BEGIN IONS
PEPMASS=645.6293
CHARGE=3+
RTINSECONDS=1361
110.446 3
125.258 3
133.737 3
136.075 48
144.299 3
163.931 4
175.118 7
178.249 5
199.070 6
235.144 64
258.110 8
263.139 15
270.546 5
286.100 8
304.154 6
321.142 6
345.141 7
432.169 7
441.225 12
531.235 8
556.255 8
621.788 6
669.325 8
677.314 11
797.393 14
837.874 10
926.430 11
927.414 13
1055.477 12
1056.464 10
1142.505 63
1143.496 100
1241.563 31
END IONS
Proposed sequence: YVSSEQVSEEEINHER (confidence 99%)
Molecular formula: C80H123N23O33
Precursor error: +0.4 ppm
Share of listed intensity explained: 57%
Cleavages seen: 8 of 15
Protein's organism: Staphylococcus aureus
Observed mass: 1933.866 Da
Residues the ladder does not order: Y1-V2, S3-Q6, E11-N13, H14-E15
Explained peaks: 235.144 (a2); 1142.505 (y9); 136.075 (imm Y); 1241.563 (y10); 263.139 (b2); 797.393 (y6); 1055.477 (y8); 441.225 (y3); 926.430 (y7); 258.110 (internal EQ); 432.169 (internal SSEQ); 175.118 (y1); 345.141 (internal SEQ)

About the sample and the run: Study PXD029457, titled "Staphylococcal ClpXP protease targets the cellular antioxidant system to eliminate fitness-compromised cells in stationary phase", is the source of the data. Taxonomy: Staphylococcus aureus. Cleaved with trypsin. Mass spectrometer: Orbitrap Fusion Lumos.